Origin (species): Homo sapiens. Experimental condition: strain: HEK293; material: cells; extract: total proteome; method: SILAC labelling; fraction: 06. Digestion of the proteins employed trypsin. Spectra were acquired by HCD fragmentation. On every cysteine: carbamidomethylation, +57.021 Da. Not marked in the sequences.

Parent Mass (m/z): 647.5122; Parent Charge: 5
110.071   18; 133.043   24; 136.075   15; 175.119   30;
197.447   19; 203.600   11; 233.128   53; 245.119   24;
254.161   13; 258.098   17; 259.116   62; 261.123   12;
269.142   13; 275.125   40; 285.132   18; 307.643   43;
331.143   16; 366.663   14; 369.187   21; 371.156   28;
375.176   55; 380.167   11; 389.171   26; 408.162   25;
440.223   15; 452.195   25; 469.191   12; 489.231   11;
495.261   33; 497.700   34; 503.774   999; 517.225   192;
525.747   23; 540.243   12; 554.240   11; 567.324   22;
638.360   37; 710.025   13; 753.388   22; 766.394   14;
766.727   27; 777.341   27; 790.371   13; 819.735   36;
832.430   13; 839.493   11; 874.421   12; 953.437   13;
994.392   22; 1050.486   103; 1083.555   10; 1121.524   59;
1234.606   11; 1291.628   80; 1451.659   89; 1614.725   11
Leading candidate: HHNQPYCGIAPYIREFEDPRDAPPPTR
Reliability: high, 99%
Modifications: only the fixed ones
Chemical formula: C143H209N43O42S
Calculated monoisotopic mass: 3232.5261 Da
From protein: U1 small nuclear ribonucleoprotein 70 kDa (SNRNP70, P08621)
Location: 33-59
Organism: Homo sapiens
Measured neutral mass: 3232.525 Da
Residues whose order the peaks leave open: A10-D18, P19-R20, P23-T26
What each peak is:
110.071   18 <immonium H>; 133.043   24 <immonium C(cam)>; 136.075   15 <immonium Y>; 175.119   30 <y1+>;
197.447   19 <?>; 203.600   11 <?>; 233.128   53 <internal-PY-CO>; 245.119   24 <?>;
254.161   13 <internal-PR>; 258.098   17 <?>; 259.116   62 <b4++>; 261.123   12 <internal-PY>;
269.142   13 <?>; 275.125   40 <b2+>; 285.132   18 <?>; 307.643   43 <b5++>;
331.143   16 <internal-CGI>; 366.663   14 <?>; 369.187   21 <internal-DPR>; 371.156   28 <b3-H2O+>;
375.176   55 <?>; 380.167   11 <b6-H2O++>; 389.171   26 <b3+>; 408.162   25 <?>;
440.223   15 <internal-PRDA>; 452.195   25 <?>; 469.191   12 <b7++>; 489.231   11 <a4+>;
495.261   33 <y9-NH3++>; 497.700   34 <b8++>; 503.774   999 <y9++>; 517.225   192 <b4+>;
525.747   23 <?>; 540.243   12 <?>; 554.240   11 <b9++>; 567.324   22 <y5+>;
638.360   37 <y6+>; 710.025   13 <?>; 753.388   22 <y7+>; 766.394   14 <y20+++>;
766.727   27 <y20+++ iso1>; 777.341   27 <b6+>; 790.371   13 <?>; 819.735   36 <y21+++>;
832.430   13 <?>; 839.493   11 <?>; 874.421   12 <?>; 953.437   13 <?>;
994.392   22 <b8+>; 1050.486   103 <?>; 1083.555   10 <?>; 1121.524   59 <?>;
1234.606   11 <?>; 1291.628   80 <?>; 1451.659   89 <?>; 1614.725   11 <?>